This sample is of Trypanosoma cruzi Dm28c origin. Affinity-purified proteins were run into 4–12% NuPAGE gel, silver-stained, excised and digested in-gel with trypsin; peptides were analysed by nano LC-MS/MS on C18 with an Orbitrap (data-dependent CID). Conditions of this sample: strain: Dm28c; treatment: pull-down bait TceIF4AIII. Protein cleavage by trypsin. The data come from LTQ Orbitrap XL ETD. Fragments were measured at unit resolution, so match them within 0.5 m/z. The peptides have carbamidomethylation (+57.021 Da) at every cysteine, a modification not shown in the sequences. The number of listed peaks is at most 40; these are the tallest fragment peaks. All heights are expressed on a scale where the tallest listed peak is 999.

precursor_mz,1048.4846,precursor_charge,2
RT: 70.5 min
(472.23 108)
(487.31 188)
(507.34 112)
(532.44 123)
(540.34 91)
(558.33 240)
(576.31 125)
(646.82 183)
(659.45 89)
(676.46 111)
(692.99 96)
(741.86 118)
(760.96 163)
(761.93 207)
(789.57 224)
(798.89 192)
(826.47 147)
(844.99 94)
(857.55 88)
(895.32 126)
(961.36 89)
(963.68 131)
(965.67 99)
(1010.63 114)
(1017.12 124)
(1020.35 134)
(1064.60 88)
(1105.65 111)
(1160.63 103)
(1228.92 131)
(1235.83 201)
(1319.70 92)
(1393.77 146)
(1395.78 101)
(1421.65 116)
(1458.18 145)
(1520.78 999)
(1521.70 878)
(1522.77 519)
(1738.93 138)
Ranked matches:
  SGAAASMPGMMDTVLNLGMNK | 90%
Modified residues: none; Chemical formula: C85H146N24O29S4; Share of listed intensity explained: 46%; Bond coverage: 6 of 20; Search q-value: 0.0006; Source protein: pyruvate, phosphate dikinase (TCDM_00696, V5BBD4); Location: 98-118; Measured neutral mass: 2094.955 Da; Order not fixed by the main ion series: S1-A5, P8-M10, M11-V14, N16-K21
Peaks accounted for:
558.33: b7-H2O
576.31: b7
659.45: y6-NH3
676.46: y6
760.96: y14^2
789.57: y7
826.47: y15^2
1235.83: y11
1520.78: y14
1521.70: y14+i
1738.93: y16